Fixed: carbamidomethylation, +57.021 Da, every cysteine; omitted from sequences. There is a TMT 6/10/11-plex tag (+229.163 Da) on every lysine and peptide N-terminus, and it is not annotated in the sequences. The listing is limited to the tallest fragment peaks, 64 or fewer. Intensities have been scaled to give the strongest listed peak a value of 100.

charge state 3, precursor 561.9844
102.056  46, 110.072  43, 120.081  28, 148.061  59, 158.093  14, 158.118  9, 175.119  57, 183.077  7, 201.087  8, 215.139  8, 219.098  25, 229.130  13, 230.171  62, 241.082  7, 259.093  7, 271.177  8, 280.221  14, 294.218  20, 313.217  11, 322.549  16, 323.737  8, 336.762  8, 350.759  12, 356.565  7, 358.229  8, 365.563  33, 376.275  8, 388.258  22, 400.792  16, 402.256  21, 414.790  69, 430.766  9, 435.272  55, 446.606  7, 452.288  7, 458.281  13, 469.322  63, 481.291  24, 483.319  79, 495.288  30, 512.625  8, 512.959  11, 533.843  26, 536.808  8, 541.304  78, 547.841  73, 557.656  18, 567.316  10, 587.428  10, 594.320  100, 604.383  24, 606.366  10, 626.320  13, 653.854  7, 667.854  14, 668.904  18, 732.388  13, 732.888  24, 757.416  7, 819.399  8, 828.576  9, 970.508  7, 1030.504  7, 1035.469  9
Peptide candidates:
1) KIQHELEEAE	0.50
2) KLQHELEEAE	0.50
Observed mass: 1682.931 Da
Assigned peaks for the first candidate: 102.06 -> E immonium; 110.07 -> H immonium; 148.06 -> y1; 201.09 -> y2-H2O; 219.10 -> y2; 230.17 -> intact tag; 294.22 -> b1++; 350.76 -> b2++; 414.79 -> b3++; 483.32 -> b4++; 547.84 -> b5++; 587.43 -> b1; 604.38 -> b6++; 668.90 -> b7++; 828.58 -> b3

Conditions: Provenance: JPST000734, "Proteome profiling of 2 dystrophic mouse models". Origin (species): Mus musculus. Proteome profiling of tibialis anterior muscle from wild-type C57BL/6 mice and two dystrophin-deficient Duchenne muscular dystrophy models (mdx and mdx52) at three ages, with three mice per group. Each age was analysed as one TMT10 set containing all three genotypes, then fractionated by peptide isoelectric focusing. Sample details: strain: C57BL/6 background; material: tibialis anterior muscle; health: mixed: healthy and Duchenne muscular dystrophy models; time: 80 weeks of age; multiplexed genotypes: wild type, mdx, mdx52 (3 mice each); fraction: IEF fraction 61. The protein sample was treated with trypsin for digestion. Which instrument and fragmentation? Q Exactive and HCD.